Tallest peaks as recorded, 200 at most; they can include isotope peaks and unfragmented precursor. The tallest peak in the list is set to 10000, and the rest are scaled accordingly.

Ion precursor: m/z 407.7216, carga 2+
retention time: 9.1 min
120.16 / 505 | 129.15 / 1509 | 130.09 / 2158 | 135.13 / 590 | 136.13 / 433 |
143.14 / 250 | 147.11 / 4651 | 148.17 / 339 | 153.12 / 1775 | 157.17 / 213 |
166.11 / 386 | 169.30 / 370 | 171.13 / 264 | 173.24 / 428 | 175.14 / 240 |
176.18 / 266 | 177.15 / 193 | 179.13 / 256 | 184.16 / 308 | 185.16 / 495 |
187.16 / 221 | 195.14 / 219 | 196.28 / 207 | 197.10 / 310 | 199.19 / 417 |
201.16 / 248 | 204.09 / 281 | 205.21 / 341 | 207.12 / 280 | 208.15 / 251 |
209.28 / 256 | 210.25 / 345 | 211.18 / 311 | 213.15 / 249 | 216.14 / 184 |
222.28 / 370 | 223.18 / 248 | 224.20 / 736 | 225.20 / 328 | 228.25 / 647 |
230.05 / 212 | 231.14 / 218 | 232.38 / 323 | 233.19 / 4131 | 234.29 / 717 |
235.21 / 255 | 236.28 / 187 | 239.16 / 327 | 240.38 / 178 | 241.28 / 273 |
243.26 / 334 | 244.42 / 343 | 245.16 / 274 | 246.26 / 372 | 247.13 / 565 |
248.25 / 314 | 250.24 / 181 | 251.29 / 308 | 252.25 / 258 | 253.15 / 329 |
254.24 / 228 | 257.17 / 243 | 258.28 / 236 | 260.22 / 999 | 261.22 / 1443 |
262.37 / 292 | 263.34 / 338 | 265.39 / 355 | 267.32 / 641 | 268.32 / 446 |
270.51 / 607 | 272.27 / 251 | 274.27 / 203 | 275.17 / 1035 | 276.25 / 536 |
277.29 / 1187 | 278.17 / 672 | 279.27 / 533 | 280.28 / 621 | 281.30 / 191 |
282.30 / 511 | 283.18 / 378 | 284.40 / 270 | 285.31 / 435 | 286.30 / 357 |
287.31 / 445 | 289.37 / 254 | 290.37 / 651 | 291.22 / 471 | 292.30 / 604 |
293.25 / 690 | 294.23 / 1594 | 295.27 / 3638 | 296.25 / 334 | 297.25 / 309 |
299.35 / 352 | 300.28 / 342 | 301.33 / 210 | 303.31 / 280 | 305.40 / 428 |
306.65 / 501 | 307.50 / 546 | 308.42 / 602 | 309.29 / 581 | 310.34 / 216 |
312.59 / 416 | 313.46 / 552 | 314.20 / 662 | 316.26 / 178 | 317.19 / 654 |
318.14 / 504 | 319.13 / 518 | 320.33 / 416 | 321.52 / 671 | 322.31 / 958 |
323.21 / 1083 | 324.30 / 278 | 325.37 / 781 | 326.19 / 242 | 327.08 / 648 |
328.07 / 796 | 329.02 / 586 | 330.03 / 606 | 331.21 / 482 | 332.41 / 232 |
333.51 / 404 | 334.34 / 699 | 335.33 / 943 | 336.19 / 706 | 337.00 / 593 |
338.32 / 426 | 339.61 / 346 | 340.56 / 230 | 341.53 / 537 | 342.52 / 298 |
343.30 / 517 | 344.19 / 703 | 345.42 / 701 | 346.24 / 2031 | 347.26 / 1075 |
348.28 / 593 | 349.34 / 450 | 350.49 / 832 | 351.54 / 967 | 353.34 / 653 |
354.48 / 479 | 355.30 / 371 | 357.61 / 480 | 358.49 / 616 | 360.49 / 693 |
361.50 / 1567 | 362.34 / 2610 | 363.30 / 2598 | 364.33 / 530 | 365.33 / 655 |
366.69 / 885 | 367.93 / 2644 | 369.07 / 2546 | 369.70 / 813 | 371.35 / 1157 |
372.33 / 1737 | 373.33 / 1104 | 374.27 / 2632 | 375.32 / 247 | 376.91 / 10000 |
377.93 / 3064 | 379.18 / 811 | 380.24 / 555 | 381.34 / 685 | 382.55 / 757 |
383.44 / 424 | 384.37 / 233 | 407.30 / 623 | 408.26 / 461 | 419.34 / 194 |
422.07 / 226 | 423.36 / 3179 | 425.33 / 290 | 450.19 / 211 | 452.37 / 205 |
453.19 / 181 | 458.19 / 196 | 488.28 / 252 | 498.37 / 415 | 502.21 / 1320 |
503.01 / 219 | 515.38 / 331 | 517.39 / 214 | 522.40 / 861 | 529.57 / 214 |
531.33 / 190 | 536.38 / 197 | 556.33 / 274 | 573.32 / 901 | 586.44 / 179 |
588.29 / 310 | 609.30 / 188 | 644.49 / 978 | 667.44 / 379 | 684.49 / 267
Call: EYVQAAK[Label:13C(6)] [probable]
Modified residues: a heavy SILAC label on K7
Precursor mass error: -5.1 ppm
Bond coverage: 5 of 6
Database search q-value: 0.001
Taxon: Saccharomyces cerevisiae
Measured neutral mass: 813.429 Da
Peak annotations: y1 = 153.12, y2 = 224.20, b2-H2O = 275.17, y3-H2O = 277.29, y3 = 295.27, b3-H2O = 374.27, b3-H2O 13C = 375.32, y4 = 423.36, b4-H2O = 502.21, b4-H2O 13C = 503.01, y5 = 522.40, b5-H2O = 573.32, b6-H2O = 644.49

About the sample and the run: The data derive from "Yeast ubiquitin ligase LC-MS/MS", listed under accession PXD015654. The analysed material came from Saccharomyces cerevisiae. Sample details: material: cells; medium: synthetic complete medium (SILAC light/heavy); time: early logarithmic phase. Protease: trypsin. Instrument = LTQ Orbitrap Velos; fragmentation = CID. Fragment tolerance: 0.5 m/z.